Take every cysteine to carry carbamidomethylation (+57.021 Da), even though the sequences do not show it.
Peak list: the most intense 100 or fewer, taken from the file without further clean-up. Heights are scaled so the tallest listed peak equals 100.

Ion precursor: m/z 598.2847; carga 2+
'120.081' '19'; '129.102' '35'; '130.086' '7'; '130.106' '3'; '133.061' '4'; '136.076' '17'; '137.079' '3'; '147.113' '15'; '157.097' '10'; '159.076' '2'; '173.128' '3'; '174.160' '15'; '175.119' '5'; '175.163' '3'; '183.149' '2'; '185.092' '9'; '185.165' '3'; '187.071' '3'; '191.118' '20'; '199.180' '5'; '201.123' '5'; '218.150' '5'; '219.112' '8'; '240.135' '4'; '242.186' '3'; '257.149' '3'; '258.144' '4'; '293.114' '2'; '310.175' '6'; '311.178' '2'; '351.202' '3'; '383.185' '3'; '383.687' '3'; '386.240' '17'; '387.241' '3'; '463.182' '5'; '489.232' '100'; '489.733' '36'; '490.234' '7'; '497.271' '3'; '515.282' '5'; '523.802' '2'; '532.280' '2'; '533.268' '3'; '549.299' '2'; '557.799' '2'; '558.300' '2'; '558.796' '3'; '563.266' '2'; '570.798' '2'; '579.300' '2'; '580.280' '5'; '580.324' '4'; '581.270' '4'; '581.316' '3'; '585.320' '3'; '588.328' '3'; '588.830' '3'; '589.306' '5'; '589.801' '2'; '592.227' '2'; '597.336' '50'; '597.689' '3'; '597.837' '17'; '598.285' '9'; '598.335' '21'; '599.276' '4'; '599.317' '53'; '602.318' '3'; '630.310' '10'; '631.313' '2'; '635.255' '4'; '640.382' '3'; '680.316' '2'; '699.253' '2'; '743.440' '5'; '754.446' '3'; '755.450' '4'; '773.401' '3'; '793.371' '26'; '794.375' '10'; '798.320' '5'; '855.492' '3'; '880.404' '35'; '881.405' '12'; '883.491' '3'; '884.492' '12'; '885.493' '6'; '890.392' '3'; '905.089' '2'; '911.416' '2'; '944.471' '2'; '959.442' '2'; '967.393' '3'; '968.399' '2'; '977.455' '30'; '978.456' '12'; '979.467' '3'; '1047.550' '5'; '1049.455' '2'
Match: AFPSYDEPAAK
How sure: 99%
Mods: none
Formula: C55H78N12O18
Calculated mass: 1194.5557 Da
Share of listed intensity explained: 58%
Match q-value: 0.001
Protein: Aminopeptidase 2 (APE2, Q59KZ1)
Residues: 201-211
Protein's organism: Candida albicans
Observed mass: 1194.555 Da
Peak labels:
| m/z | ion |
|---|---|
| 147.11 | y1 |
| 218.15 | y2 |
| 386.24 | y4 |
| 515.28 | y5 |
| 258.14 | y5²⁺ |
| 630.31 | y6 |
| 793.37 | y7 |
| 880.40 | y8 |
| 977.46 | y9 |
| 489.23 | y9²⁺ |
| 219.11 | b2 |
| 1049.46 | b10 |
| 129.10 | y1-H2O |
| 130.09 | y1-NH3 |
| 201.12 | y2-NH3 |
| 497.27 | y5-H2O |
| 959.44 | y9-H2O |
| 191.12 | a2 |
| 598.29 | precursor²⁺ |
| 157.10 | int PS-CO |
| 185.09 | int PS |
| 240.14 | int PAA |
| 463.18 | int PSYD |
| 592.23 | int PSYDE |
| 120.08 | Imm-F |
| 136.08 | Imm-Y |
| 130.11 | y1-H2O 13C |
| 137.08 | Imm-Y 13C |
| 387.24 | y4 13C |
| 489.73 | y9²⁺ 13C |
| 490.23 | y9²⁺ 13C2 |
| 631.31 | y6 13C |
| 794.38 | y7 13C |
| 881.41 | y8 13C |
| 978.46 | y9 13C |
| 979.47 | y9 13C2 |

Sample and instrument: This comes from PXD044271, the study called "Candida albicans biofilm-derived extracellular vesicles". The sample under study is from Candida albicans. Sample details: strain: SC5314; material: biofilm-derived extracellular vesicles; medium: RPMI 1640 with HEPES; time: 48 h biofilm growth. The proteins underwent trypsin digestion. Instrument for these spectra: Q Exactive HF.